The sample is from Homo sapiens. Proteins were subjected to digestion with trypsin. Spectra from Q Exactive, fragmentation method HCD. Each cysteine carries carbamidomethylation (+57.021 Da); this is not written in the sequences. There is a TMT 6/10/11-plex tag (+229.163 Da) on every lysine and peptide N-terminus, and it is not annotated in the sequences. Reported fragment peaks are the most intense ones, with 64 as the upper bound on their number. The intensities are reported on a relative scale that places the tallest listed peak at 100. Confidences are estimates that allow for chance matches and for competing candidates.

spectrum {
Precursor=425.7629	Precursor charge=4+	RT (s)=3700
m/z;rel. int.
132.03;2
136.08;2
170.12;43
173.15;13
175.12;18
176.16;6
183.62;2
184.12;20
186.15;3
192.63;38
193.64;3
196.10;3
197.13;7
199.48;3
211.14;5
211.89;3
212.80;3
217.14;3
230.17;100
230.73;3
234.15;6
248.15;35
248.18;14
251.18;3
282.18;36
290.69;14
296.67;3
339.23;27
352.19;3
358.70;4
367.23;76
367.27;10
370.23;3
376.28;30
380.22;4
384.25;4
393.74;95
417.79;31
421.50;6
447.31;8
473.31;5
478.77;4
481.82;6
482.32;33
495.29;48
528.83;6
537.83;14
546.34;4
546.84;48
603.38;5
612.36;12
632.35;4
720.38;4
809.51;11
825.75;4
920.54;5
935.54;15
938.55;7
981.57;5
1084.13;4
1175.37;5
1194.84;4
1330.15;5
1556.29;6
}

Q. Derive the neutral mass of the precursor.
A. The expression (m/z − 1.00728) × 4 evaluates to 1699.022 Da.

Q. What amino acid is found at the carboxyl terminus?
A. That is lysine (K).

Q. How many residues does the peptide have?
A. Its length is 8 residues.

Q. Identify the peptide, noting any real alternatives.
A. HQLEETKK (prob. 99%)

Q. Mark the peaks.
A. 230.17 is intact tag | 367.23 is b1 | 495.29 is b2 | 546.84 is y5 2+ | 248.15 is b2 2+ | 482.32 is y4 2+ | 417.79 is y3 2+ | 376.28 is y1 | 339.23 is a1 | 184.12 is b1 2+ | 537.83 is y5-H2O 2+ | 367.27 is y2 2+ | 421.50 is precursor-NH3 4+ | 473.31 is y4-H2O 2+ | 603.38 is y6 2+ | 720.38 is b4-NH3

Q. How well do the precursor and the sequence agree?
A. By calculation the m/z is 425.7632, which means an error of -0.7 ppm.